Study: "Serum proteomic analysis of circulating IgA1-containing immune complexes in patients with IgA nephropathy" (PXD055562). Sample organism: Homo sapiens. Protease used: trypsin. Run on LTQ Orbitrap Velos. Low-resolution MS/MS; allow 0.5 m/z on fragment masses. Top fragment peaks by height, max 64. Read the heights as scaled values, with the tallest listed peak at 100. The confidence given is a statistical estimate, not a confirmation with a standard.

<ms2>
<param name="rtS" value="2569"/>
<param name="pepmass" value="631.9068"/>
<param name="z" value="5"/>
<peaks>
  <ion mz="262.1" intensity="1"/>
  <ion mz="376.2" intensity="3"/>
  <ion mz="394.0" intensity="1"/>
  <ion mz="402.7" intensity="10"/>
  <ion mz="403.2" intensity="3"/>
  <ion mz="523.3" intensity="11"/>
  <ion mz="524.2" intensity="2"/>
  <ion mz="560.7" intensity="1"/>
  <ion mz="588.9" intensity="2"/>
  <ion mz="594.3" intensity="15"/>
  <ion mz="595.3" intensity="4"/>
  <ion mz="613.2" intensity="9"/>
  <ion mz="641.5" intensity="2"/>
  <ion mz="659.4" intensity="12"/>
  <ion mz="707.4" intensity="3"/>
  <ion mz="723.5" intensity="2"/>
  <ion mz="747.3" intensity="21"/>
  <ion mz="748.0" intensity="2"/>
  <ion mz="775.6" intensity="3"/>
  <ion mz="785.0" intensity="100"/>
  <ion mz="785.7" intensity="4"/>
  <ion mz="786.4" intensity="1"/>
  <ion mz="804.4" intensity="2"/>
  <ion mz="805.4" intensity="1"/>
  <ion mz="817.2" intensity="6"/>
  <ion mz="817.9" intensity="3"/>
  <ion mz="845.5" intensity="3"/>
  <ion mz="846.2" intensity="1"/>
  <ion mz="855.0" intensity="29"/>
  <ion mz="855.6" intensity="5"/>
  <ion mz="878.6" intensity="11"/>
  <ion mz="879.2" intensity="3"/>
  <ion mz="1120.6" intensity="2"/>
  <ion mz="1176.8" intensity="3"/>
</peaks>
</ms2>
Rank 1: VAAEDWKKGETFSC[+45.9877]M[+15.9949]VGHEALPLAFTQK
Confidence: likely, 80%
Neutral mass: 3154.498 Da
Fragment ions: 376.2 is y3, 402.7 is y7^2+, 523.3 is y4, 524.2 is y4 isotope, 594.3 is y5, 595.3 is y5 isotope, 707.4 is y6, 747.3 is b20^3+, 785.0 is b21^3+, 804.4 is y7, 805.4 is y7 isotope, 855.0 is b23^3+, 878.6 is b24^3+, 1176.8 is b21^2+